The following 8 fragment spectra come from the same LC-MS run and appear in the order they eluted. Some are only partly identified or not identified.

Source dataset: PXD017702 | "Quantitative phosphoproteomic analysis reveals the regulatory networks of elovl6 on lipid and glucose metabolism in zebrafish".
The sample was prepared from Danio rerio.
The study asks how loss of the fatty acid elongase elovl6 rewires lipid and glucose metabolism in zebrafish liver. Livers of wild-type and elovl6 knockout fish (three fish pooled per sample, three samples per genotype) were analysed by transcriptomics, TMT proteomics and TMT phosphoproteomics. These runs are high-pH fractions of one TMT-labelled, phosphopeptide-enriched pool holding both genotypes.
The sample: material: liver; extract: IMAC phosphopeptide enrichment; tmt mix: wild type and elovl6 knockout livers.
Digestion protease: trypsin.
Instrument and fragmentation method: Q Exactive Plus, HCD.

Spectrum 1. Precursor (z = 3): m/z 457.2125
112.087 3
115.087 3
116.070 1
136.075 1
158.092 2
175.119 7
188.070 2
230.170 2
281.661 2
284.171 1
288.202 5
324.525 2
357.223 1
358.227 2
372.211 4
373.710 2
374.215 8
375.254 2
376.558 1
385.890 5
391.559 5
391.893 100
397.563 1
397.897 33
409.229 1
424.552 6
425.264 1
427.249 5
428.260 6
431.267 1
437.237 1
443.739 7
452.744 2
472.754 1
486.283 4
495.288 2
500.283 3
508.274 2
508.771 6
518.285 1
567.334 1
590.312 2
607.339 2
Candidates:
1. [+229.1629]-AGS[+79.9663]YRAS[+79.9663]LR, probability 0.99
Assigned peaks:
112.087 3 immonium R-17
115.087 3 ?
116.070 1 ?
136.075 1 immonium Y
158.092 2 y1-17
175.119 7 y1
188.070 2 ?
230.170 2 tag ion
281.661 2 ?
284.171 1 ?
288.202 5 y2
324.525 2 ?
357.223 1 y3-98
358.227 2 b2
372.211 4 ?
373.710 2 b5-98^2+
374.215 8 y6-98^2+
375.254 2 ?
376.558 1 ?
385.890 5 ?
391.559 5 ?
391.893 100 ?
397.563 1 ?
397.897 33 ?
409.229 1 b6-98^2+
424.552 6 prec-98^3+
425.264 1 ?
427.249 5 b3-98
428.260 6 y4-98
431.267 1 ?
437.237 1 ?
443.739 7 ?
452.744 2 ?
472.754 1 ?
486.283 4 ?
495.288 2 ?
500.283 3 ?
508.274 2 ?
508.771 6 ?
518.285 1 ?
567.334 1 ?
590.312 2 b4-98
607.339 2 ?

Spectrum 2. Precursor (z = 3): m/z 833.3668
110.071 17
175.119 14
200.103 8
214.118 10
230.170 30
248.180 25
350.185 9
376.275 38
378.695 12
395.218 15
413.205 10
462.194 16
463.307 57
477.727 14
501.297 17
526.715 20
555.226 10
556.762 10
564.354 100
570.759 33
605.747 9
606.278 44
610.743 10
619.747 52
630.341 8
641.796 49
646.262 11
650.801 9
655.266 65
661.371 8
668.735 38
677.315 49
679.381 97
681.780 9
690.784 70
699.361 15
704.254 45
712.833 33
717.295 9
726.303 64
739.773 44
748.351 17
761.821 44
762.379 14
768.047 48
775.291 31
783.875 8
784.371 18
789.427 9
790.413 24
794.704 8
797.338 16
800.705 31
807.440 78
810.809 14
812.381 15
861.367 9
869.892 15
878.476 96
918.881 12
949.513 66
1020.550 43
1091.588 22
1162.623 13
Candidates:
1. [+229.1629]-RDES[+79.9663]GS[+79.9663]EGEAAAAAQDTSK[+229.1629], probability 0.99
Assigned peaks:
110.071 17 ?
175.119 14 ?
200.103 8 internal-AQ
214.118 10 internal-AAA
230.170 30 tag ion
248.180 25 ?
350.185 9 b4-98^2+
376.275 38 y1
378.695 12 b5-98^2+
395.218 15 y5-18^2+
413.205 10 ?
462.194 16 b6-98^2+
463.307 57 y2
477.727 14 ?
501.297 17 b2
526.715 20 b7-98^2+
555.226 10 b8-98^2+
556.762 10 ?
564.354 100 y3
570.759 33 ?
605.747 9 ?
606.278 44 ?
610.743 10 ?
619.747 52 b9-98^2+
630.341 8 b3
641.796 49 ?
646.262 11 ?
650.801 9 ?
655.266 65 b10-98^2+
661.371 8 y4-18
668.735 38 b9^2+
677.315 49 ?
679.381 97 y4
681.780 9 ?
690.784 70 b11-98^2+
699.361 15 b4-98
704.254 45 b10^2+
712.833 33 ?
717.295 9 ?
726.303 64 b12-98^2+
739.773 44 b11^2+
748.351 17 ?
761.821 44 b13-98^2+
762.379 14 ?
768.047 48 ?
775.291 31 b12^2+
783.875 8 ?
784.371 18 ?
789.427 9 y5-18
790.413 24 y5-17
794.704 8 ?
797.338 16 b4
800.705 31 prec-98^3+
807.440 78 y5
810.809 14 b13^2+
812.381 15 ?
861.367 9 b15-98^2+
869.892 15 ?
878.476 96 y6
918.881 12 b16-98^2+
949.513 66 y7
1020.550 43 y8
1091.588 22 y9
1162.623 13 y10

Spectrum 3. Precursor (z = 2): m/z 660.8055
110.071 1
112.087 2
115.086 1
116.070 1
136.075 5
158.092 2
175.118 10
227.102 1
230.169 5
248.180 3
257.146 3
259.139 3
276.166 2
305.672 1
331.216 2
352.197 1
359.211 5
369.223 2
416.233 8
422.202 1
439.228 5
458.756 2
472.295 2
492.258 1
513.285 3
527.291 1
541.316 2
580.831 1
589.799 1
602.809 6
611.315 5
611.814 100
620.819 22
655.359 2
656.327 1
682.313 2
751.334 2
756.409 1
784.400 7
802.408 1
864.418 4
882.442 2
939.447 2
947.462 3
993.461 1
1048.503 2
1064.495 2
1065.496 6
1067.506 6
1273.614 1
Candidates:
1. [+229.1629]-ELS[+79.9663]NEYTR, probability 0.99
Assigned peaks:
110.071 1 ?
112.087 2 immonium R-17
115.086 1 ?
116.070 1 ?
136.075 5 immonium Y
158.092 2 y1-17
175.118 10 y1
227.102 1 ?
230.169 5 tag ion
248.180 3 ?
257.146 3 ?
259.139 3 y2-17
276.166 2 y2
305.672 1 ?
331.216 2 a1
352.197 1 ?
359.211 5 b1
369.223 2 ?
416.233 8 ?
422.202 1 y3-17
439.228 5 y3
458.756 2 ?
472.295 2 b2
492.258 1 ?
513.285 3 ?
527.291 1 ?
541.316 2 b3-98
580.831 1 ?
589.799 1 ?
602.809 6 ?
611.315 5 ?
611.814 100 prec-98^2+
620.819 22 ?
655.359 2 b4-98
656.327 1 ?
682.313 2 y5
751.334 2 y6-98
756.409 1 ?
784.400 7 b5-98
802.408 1 ?
864.418 4 y7-98
882.442 2 ?
939.447 2 ?
947.462 3 b6-98
993.461 1 ?
1048.503 2 b7-98
1064.495 2 ?
1065.496 6 ?
1067.506 6 ?
1273.614 1 ?

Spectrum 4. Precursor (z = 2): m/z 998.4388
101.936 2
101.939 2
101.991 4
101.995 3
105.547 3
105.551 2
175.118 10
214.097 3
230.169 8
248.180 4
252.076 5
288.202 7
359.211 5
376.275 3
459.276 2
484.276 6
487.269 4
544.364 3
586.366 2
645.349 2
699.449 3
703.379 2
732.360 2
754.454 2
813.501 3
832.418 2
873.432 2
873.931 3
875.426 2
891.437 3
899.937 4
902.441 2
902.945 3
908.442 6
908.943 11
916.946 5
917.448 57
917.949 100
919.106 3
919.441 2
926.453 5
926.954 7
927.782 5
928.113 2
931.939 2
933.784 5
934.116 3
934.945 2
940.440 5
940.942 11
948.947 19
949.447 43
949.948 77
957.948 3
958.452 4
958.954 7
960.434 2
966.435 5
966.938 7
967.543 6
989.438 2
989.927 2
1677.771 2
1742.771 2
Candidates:
1. [+229.1629]-EQMM[+15.9949]NSSIS[+79.9663]SGSGSLR, probability 0.30
2. [+229.1629]-EQM[+15.9949]MNSSIS[+79.9663]SGSGSLR, probability 0.15
3. [+229.1629]-EQM[+15.9949]MNSSISSGSGS[+79.9663]LR, probability 0.15
4. [+229.1629]-EQM[+15.9949]MNSSISSGS[+79.9663]GSLR, probability 0.10
5. something else, probability 0.30
Localization is not certain.
Assigned peaks for the leading candidate:
101.936 2 ?
101.939 2 ?
101.991 4 ?
101.995 3 ?
105.547 3 ?
105.551 2 ?
175.118 10 y1
214.097 3 ?
230.169 8 tag ion
248.180 4 ?
252.076 5 ?
288.202 7 y2
359.211 5 b1
376.275 3 ?
459.276 2 a2
484.276 6 ?
487.269 4 b2
544.364 3 ?
586.366 2 ?
645.349 2 ?
699.449 3 ?
703.379 2 ?
732.360 2 y8-98
754.454 2 ?
813.501 3 ?
832.418 2 ?
873.432 2 ?
873.931 3 ?
875.426 2 ?
891.437 3 ?
899.937 4 ?
902.441 2 ?
902.945 3 ?
908.442 6 ?
908.943 11 ?
916.946 5 ?
917.448 57 ?
917.949 100 ?
919.106 3 ?
919.441 2 ?
926.453 5 ?
926.954 7 ?
927.782 5 ?
928.113 2 ?
931.939 2 ?
933.784 5 ?
934.116 3 ?
934.945 2 ?
940.440 5 ?
940.942 11 ?
948.947 19 ?
949.447 43 prec-98^2+
949.948 77 prec-98^2+ isotope
957.948 3 ?
958.452 4 ?
958.954 7 ?
960.434 2 ?
966.435 5 prec-64^2+
966.938 7 prec-64^2+ isotope
967.543 6 ?
989.438 2 prec-18^2+
989.927 2 prec-17^2+
1677.771 2 ?
1742.771 2 ?

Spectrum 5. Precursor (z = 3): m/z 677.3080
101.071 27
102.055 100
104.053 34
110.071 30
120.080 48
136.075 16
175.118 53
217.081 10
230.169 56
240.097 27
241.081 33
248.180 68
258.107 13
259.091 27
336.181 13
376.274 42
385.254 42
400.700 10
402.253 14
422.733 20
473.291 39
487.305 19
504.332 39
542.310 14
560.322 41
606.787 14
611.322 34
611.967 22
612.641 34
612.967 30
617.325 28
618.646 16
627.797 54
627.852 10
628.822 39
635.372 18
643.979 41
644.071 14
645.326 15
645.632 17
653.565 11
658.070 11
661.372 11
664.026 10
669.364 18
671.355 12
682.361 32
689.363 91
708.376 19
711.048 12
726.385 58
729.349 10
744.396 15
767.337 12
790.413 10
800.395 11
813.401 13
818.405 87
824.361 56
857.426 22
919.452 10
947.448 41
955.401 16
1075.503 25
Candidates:
1. [+229.1629]-ATASEEEQMGGGTS[+79.9663]PLR, probability 0.90
2. [+229.1629]-ATASEEEQMGGGT[+79.9663]SPLR, probability 0.05
Localization is not certain.
Assigned peaks for the leading candidate:
101.071 27 immonium Q
102.055 100 immonium E
104.053 34 immonium M
110.071 30 ?
120.080 48 ?
136.075 16 ?
175.118 53 y1
217.081 10 ?
230.169 56 tag ion
240.097 27 ?
241.081 33 ?
248.180 68 ?
258.107 13 ?
259.091 27 ?
336.181 13 ?
376.274 42 ?
385.254 42 y3
400.700 10 ?
402.253 14 b2
422.733 20 ?
473.291 39 b3
487.305 19 ?
504.332 39 ?
542.310 14 b4-18
560.322 41 b4
606.787 14 ?
611.322 34 ?
611.967 22 ?
612.641 34 ?
612.967 30 ?
617.325 28 ?
618.646 16 ?
627.797 54 ?
627.852 10 ?
628.822 39 ?
635.372 18 ?
643.979 41 ?
644.071 14 ?
645.326 15 ?
645.632 17 ?
653.565 11 ?
658.070 11 ?
661.372 11 a5
664.026 10 ?
669.364 18 y7-98
671.355 12 b5-18
682.361 32 ?
689.363 91 b5
708.376 19 ?
711.048 12 ?
726.385 58 y8-98
729.349 10 ?
744.396 15 ?
767.337 12 y7
790.413 10 a6
800.395 11 b6-18
813.401 13 ?
818.405 87 b6
824.361 56 y8
857.426 22 y9-98
919.452 10 a7
947.448 41 b7
955.401 16 y9
1075.503 25 b8

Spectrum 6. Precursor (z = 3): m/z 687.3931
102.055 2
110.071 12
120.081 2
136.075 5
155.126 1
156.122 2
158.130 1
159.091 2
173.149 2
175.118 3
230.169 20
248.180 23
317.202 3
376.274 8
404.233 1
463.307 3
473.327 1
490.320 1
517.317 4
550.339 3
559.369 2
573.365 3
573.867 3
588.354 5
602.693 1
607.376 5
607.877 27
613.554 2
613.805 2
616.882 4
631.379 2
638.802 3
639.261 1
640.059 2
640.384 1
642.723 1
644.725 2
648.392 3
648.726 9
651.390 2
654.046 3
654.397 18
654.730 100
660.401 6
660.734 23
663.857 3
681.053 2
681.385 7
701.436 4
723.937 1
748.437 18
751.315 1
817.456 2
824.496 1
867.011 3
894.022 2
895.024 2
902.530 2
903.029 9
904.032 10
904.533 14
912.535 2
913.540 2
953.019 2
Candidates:
1. [+229.1629]-SSLAISK[+229.1629]S[+79.9663]PTSSK[+229.1629], probability 0.98
Assigned peaks:
102.055 2 ?
110.071 12 ?
120.081 2 ?
136.075 5 ?
155.126 1 ?
156.122 2 ?
158.130 1 ?
159.091 2 ?
173.149 2 ?
175.118 3 ?
230.169 20 tag ion
248.180 23 ?
317.202 3 b1
376.274 8 y1
404.233 1 b2
463.307 3 y2
473.327 1 ?
490.320 1 ?
517.317 4 b3
550.339 3 y3
559.369 2 ?
573.365 3 b7^2+
573.867 3 b7^2+ isotope
588.354 5 b4
602.693 1 ?
607.376 5 ?
607.877 27 b8-98^2+
613.554 2 ?
613.805 2 ?
616.882 4 ?
631.379 2 y8-98^2+
638.802 3 ?
639.261 1 ?
640.059 2 ?
640.384 1 ?
642.723 1 ?
644.725 2 ?
648.392 3 ?
648.726 9 ?
651.390 2 y4
654.046 3 ?
654.397 18 ?
654.730 100 prec-98^3+
660.401 6 ?
660.734 23 ?
663.857 3 ?
681.053 2 ?
681.385 7 prec-18^3+
701.436 4 b5
723.937 1 ?
748.437 18 y5
751.315 1 ?
817.456 2 y6-98
824.496 1 ?
867.011 3 ?
894.022 2 ?
895.024 2 ?
902.530 2 ?
903.029 9 ?
904.032 10 ?
904.533 14 ?
912.535 2 ?
913.540 2 ?
953.019 2 ?

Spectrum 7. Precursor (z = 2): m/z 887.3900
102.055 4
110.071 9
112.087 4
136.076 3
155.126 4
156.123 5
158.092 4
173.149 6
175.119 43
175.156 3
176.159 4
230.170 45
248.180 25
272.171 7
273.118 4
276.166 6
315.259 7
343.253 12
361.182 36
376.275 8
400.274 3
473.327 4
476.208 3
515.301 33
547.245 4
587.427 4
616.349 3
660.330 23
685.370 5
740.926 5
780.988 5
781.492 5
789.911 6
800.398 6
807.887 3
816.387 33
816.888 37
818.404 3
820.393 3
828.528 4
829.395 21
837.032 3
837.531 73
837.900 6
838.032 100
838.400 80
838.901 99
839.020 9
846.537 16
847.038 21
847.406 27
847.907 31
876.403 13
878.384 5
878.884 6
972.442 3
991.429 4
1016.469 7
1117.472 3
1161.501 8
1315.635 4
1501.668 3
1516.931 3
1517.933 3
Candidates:
1. [+229.1629]-LGDTS[+79.9663]DTDLADADR, probability 0.98
Assigned peaks:
102.055 4 ?
110.071 9 ?
112.087 4 immonium R-17
136.076 3 ?
155.126 4 ?
156.123 5 ?
158.092 4 y1-17
173.149 6 ?
175.119 43 y1
175.156 3 ?
176.159 4 ?
230.170 45 tag ion
248.180 25 ?
272.171 7 ?
273.118 4 y2-17
276.166 6 ?
315.259 7 a1
343.253 12 b1
361.182 36 y3
376.275 8 ?
400.274 3 b2
473.327 4 ?
476.208 3 y4
515.301 33 b3
547.245 4 y5
587.427 4 ?
616.349 3 b4
660.330 23 y6
685.370 5 b5-98
740.926 5 ?
780.988 5 ?
781.492 5 ?
789.911 6 ?
800.398 6 b6-98
807.887 3 ?
816.387 33 ?
816.888 37 ?
818.404 3 ?
820.393 3 ?
828.528 4 ?
829.395 21 ?
837.032 3 ?
837.531 73 ?
837.900 6 ?
838.032 100 ?
838.400 80 prec-98^2+
838.901 99 prec-98^2+ isotope
839.020 9 ?
846.537 16 ?
847.038 21 ?
847.406 27 ?
847.907 31 ?
876.403 13 y8
878.384 5 prec-18^2+
878.884 6 prec-18^2+ isotope
972.442 3 ?
991.429 4 y9
1016.469 7 b8-98
1117.472 3 ?
1161.501 8 y11-98
1315.635 4 ?
1501.668 3 b13-98
1516.931 3 ?
1517.933 3 ?

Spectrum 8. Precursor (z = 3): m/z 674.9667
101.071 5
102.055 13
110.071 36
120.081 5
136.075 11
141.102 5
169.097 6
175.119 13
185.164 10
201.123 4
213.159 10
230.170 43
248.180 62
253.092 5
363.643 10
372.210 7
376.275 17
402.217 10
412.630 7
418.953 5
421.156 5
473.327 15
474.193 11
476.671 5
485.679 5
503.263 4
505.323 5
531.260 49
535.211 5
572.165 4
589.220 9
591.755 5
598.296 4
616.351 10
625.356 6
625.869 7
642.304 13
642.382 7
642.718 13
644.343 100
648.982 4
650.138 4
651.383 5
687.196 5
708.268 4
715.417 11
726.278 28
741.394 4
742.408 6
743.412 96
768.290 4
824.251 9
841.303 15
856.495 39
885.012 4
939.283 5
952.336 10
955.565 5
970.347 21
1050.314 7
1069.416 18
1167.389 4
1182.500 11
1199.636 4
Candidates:
1. [+229.1629]-GDELVLVEDHDRDS[+79.9663]D, probability 0.99
Assigned peaks:
101.071 5 ?
102.055 13 immonium E
110.071 36 immonium H
120.081 5 ?
136.075 11 ?
141.102 5 ?
169.097 6 ?
175.119 13 ?
185.164 10 internal-LV-28
201.123 4 ?
213.159 10 internal-LV
230.170 43 tag ion
248.180 62 ?
253.092 5 internal-DH
363.643 10 y6-98^2+
372.210 7 ?
376.275 17 ?
402.217 10 b2
412.630 7 y6^2+
418.953 5 ?
421.156 5 y7-98^2+
473.327 15 ?
474.193 11 y4-98
476.671 5 ?
485.679 5 y8-98^2+
503.263 4 a3
505.323 5 ?
531.260 49 b3
535.211 5 y9-98^2+
572.165 4 y4
589.220 9 y5-98
591.755 5 y10-98^2+
598.296 4 ?
616.351 10 a4
625.356 6 ?
625.869 7 ?
642.304 13 prec-98^3+
642.382 7 ?
642.718 13 ?
644.343 100 b4
648.982 4 ?
650.138 4 ?
651.383 5 ?
687.196 5 y5
708.268 4 ?
715.417 11 a5
726.278 28 y6-98
741.394 4 ?
742.408 6 ?
743.412 96 b5
768.290 4 ?
824.251 9 y6
841.303 15 y7-98
856.495 39 b6
885.012 4 ?
939.283 5 y7
952.336 10 ?
955.565 5 b7
970.347 21 y8-98
1050.314 7 y8-18
1069.416 18 y9-98
1167.389 4 y9
1182.500 11 y10-98
1199.636 4 b9